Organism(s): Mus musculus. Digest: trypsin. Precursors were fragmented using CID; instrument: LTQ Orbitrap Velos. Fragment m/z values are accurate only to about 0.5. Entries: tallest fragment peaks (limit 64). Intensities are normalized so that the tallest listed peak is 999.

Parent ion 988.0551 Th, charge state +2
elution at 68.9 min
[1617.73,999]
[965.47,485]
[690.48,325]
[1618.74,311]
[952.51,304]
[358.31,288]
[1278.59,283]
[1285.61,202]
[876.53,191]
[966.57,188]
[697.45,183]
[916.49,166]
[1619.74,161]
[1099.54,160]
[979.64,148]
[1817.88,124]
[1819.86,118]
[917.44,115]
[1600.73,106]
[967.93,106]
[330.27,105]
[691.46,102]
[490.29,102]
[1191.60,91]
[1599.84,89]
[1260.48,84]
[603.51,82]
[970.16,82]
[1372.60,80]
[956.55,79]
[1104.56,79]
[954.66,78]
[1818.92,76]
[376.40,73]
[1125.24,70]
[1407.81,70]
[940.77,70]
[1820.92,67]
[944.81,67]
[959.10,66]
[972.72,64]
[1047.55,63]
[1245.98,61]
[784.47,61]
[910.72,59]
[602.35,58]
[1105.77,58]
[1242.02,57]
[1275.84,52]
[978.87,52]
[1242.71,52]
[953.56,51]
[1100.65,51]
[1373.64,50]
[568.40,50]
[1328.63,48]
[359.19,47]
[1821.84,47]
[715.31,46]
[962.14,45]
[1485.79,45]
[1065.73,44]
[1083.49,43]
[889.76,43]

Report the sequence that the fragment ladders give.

The precursor ion at m/z 988.0551 carries charge 2+, so its neutral mass is 1974.096 Da.

Start at 19.018 (water plus a proton) and follow the y series from the C-terminus:
y1 376.40: +357.38 = K(+229.16)
y2 490.29: +113.89 = N
y3 603.51: +113.22 = L/I
y4 690.48: +86.97 = S
y5 876.53: +186.05 = W
y? 1104.56: +228.03 = unidentified residues
y? 1191.60: +87.04 = S
y? 1278.59: +86.99 = S
y? 1407.81: +129.22 = E
y? 1617.73: +209.92 = a gap that may be L/I + P (this step gives no order)
Taking the last y ion from MH+ leaves 357.37 = Q with the terminal +229.16

b ladder (N-terminus first), start = proton (1.007):
b? 568.40: +567.39 = unidentified residues
b? 697.45: +129.05 = E
b? 784.47: +87.02 = S
b? 1099.54: +315.07 = a gap that may be C(+125.05) + S, or E + W (this step gives no order)
b? 1285.61: +186.07 = W
b? 1372.60: +86.99 = S
b? 1485.79: +113.19 = L/I
b? 1599.84: +114.05 = N
Gap between the last b ion and the whole peptide (MH+, less water): 357.25 = K(+229.16)

Sequence with mass gaps: [TMT6plex]-Q{209.92}ESS{228.03}WSLNK[TMT6plex]. L stands for leucine or isoleucine, which have the same mass.

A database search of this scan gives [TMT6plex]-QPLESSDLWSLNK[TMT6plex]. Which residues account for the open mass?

PL weighs 210.137, for the gap of 209.92.
DL weighs 228.111, for the gap of 228.03.
Peptide mass: 1974.083 Da (calculated).

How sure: 0.99
Fragment annotation: 1617.73 is y12 | 690.48 is y4 | 1618.74 is y12 iso1 | 358.31 is b1 or y1-H2O | 1278.59 is y9 | 1285.61 is b9 | 876.53 is y5 | 697.45 is b4 | 1099.54 is b8 | 1600.73 is y12-NH3 | 330.27 is a1 | 691.46 is y4 iso1 | 490.29 is y2 | 1191.60 is y8 | 1599.84 is b12 | 603.51 is y3 | 1372.60 is b10 | 1104.56 is y7 | 376.40 is y1 | 1407.81 is y10 | 784.47 is b5 | 1100.65 is b8 iso1 | 1373.64 is b10 iso1 | 568.40 is b3 | 1485.79 is b11